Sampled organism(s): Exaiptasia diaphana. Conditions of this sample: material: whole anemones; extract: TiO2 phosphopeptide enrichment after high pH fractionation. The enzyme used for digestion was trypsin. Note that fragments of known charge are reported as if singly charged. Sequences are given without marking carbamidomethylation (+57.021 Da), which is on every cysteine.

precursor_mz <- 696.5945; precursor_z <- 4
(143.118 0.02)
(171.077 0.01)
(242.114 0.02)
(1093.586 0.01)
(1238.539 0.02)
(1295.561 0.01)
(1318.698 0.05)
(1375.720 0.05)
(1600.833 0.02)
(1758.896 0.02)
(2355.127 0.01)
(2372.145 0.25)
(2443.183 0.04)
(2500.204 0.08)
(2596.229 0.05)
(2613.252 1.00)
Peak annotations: 1093.59 = y11, 1318.70 = y13, 1375.72 = y14, 1600.83 = y16, 1758.90 = y18, 2372.15 = y24, 2443.18 = y25, 2500.20 = y26, 2613.25 = y27, 2355.13 = y24-NH3, 2596.23 = y27-NH3, 143.12 = a2, 171.08 = internal P(ox)G, 242.11 = internal P(ox)GA
Putative peptide: GLP(ox)GAP(ox)GDRGDTGPQGPQGPQGPVGRP(ox)GR
Match probability: 35%
Other contenders: none in contention
Observed mass: 2782.349 Da